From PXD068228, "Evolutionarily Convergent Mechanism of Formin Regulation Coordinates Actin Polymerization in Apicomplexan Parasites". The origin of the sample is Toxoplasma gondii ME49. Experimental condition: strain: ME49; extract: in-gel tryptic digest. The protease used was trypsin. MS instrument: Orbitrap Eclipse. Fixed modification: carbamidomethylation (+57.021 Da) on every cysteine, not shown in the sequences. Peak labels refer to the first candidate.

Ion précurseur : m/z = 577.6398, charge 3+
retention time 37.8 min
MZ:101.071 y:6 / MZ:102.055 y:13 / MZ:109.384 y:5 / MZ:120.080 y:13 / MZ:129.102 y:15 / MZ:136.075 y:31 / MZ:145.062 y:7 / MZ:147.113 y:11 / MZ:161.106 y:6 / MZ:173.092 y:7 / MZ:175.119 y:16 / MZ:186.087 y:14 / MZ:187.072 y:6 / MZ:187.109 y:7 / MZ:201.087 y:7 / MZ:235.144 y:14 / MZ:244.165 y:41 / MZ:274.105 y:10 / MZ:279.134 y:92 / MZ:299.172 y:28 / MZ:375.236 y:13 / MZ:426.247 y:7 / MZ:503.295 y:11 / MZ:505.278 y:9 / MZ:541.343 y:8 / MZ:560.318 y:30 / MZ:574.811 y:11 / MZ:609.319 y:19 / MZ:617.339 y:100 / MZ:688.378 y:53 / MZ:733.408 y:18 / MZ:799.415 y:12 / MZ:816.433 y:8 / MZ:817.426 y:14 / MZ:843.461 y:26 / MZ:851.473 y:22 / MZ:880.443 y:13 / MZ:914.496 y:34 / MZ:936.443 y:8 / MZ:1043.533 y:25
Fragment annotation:
- y1, 175.12
- y3, 375.24
- y5, 503.30
- y6, 560.32
- y7, 617.34
- y8, 688.38
- y9, 817.43
- b5, 541.34
- b9, 843.46
- b10, 914.50
- b11, 1043.53
- y9-H2O, 799.42
- internal AE-CO, 173.09
- internal GGA, 186.09
- internal EG, 187.07
- internal AE, 201.09
- immonium E, 102.06
Proposed peptides: {"KLEGLSTGGAEAGGGASLR": "very strong, 99%"}
Molecular formula: C71H123N23O27
Mass error: +1.0 ppm
Cleavages seen: 9 of 18
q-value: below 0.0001
Source protein: Structural maintenance of chromosomes protein (TGME49_297800, S8GK01)
Residues: 381-399
Precursor neutral mass: 1729.898 Da
Residues the ladder does not order: K1-L5, S6-G9, G15-A16, S17-L18